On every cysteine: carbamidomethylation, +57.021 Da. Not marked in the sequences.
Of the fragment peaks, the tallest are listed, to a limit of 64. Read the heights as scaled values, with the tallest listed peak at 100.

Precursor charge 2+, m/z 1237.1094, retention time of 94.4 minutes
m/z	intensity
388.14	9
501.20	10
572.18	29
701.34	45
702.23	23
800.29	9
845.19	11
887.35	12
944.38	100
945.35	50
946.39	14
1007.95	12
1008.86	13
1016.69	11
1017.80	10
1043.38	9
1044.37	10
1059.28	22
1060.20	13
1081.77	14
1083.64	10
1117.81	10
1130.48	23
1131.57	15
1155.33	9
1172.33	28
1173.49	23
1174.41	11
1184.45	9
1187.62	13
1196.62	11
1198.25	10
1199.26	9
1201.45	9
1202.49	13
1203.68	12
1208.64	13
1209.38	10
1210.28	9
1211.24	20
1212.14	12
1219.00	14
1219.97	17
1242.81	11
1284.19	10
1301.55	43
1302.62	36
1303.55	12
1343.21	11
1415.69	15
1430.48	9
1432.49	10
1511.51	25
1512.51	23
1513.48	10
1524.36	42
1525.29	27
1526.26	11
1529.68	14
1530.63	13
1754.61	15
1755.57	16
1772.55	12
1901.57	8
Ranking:
#1 (pyro)-QEAFLENEDLGNSVGSVEALLQK [high]
PTMs: cyclisation to pyroglutamate on the N-terminus | Elemental formula: C107H169N27O40 | Calculated mass: 2472.2020 Da | Intensity explained: 58% | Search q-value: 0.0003 | Measured neutral mass: 2472.204 Da | Order taken from the database: Q1-F4, L5-E8, G11-N12, L21-K23
Peak labels:
m/z 388.14: y3
m/z 501.20: y4
m/z 701.34: y6
m/z 800.29: y7
m/z 887.35: y8
m/z 944.38: y9
m/z 1043.38: y10
m/z 1130.48: y11
m/z 1301.55: y13
m/z 1529.68: y15
m/z 1007.95: y19++
m/z 1059.28: b9
m/z 1172.33: b10
m/z 1430.48: b13
m/z 1772.55: b17
m/z 1901.57: b18
m/z 1155.33: b10-NH3
m/z 1511.51: b14-H2O
m/z 1754.61: b17-H2O
m/z 1201.45: a11
m/z 572.18: b5 or y5
m/z 702.23: y6 iso1
m/z 945.35: y9 iso1
m/z 1060.20: b9 iso1
m/z 1131.57: y11 iso1
m/z 1173.49: b10 iso1
m/z 1302.62: y13 iso1
m/z 1530.63: y15 iso1
m/z 1755.57: b17-H2O iso1

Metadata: Enzymatic digestion was performed using trypsin. Peptides were fragmented with CID. Expect fragment mass errors of up to 0.5 m/z.